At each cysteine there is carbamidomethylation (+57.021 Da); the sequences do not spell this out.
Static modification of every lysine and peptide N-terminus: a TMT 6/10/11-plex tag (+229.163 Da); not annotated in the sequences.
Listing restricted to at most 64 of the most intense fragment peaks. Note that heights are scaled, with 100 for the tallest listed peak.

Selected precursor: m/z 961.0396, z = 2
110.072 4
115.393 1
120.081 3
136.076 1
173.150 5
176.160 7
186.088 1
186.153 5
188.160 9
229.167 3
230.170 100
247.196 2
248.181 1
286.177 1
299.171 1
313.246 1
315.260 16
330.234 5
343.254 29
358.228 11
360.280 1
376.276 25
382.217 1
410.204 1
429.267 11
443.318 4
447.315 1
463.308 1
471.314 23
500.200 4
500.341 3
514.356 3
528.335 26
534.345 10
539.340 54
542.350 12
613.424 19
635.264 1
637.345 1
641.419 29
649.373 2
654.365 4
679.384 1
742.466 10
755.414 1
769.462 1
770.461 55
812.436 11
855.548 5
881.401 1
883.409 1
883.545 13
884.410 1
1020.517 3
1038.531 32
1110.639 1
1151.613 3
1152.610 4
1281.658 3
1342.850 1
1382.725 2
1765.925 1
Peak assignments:
136.076 → immonium Y
186.088 → internal QG
230.170 → intact tag
299.171 → internal QGI
315.260 → a1
343.254 → b1
376.276 → y1
443.318 → a2
471.314 → b2
500.200 → internal PEGTD
500.341 → a3
528.335 → b3
539.340 → y2
613.424 → a4
637.345 → y3-17
641.419 → b4
654.365 → y3
742.466 → a5
755.414 → y4
770.461 → b5
812.436 → y5
855.548 → a6
883.545 → b6
1020.517 → y7-18
1038.531 → y7
1151.613 → y8
1152.610 → y8 isotope
1382.725 → b11
Putative IDs:
1) LQGIEIPEGTDYK (0.99)
Modifications: only the fixed ones; Theoretical neutral mass: 1920.0610 Da; Matched intensity: 80%; Backbone bonds with an ion: 11 of 12; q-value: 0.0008; Protein: Iron-sulfur cluster co-chaperone protein HscB (Hscb, Q8K3A0); Protein's organism: Mus musculus; Observed mass: 1920.065 Da; Order not fixed by the main ion series: P7-E8

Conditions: The sample analysed here came from Mus musculus. The sample: strain: C57BL/6 background; material: tibialis anterior muscle; health: mixed: healthy and Duchenne muscular dystrophy models; time: 80 weeks of age; multiplexed genotypes: wild type, mdx, mdx52 (3 mice each); fraction: IEF fraction 30. The peptides result from digestion with trypsin. The peptide ions were fragmented by HCD; the mass spectrometer was Q Exactive.